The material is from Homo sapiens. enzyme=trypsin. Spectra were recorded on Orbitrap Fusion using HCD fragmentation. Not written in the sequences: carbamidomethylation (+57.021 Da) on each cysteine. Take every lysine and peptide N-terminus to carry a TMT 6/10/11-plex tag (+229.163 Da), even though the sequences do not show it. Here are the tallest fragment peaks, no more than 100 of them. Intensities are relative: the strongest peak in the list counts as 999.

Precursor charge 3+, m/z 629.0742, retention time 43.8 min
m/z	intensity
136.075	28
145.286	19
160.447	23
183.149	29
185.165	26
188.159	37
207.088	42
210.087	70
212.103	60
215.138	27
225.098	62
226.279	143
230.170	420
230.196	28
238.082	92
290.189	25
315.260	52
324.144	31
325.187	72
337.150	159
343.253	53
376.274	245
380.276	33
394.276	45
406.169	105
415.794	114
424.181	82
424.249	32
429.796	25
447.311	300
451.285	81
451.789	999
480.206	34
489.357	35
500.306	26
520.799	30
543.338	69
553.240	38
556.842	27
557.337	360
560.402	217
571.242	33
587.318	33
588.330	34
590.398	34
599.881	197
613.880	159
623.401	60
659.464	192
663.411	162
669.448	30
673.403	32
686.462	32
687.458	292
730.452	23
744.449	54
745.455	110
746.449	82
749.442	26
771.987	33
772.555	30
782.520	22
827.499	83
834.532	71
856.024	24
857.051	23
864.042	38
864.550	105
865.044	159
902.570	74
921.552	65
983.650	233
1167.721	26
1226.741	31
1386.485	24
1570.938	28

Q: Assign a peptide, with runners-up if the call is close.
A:
- LSKDPNIVIAK, 99%

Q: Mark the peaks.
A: 212.103 -> int(PN), 230.170 -> whole tag, 315.260 -> a1, 325.187 -> int(PNI), 343.253 -> b1, 376.274 -> y1, 394.276 -> b3²⁺, 447.311 -> y2, 451.789 -> b4²⁺, 500.306 -> b5²⁺, 557.337 -> b6²⁺, 560.402 -> y3, 613.880 -> b7²⁺, 623.401 -> parent-NH3³⁺, 659.464 -> y4, 663.411 -> b8²⁺, 771.987 -> y10²⁺, 772.555 -> y5, 902.570 -> b4, 983.650 -> y7, 1226.741 -> b7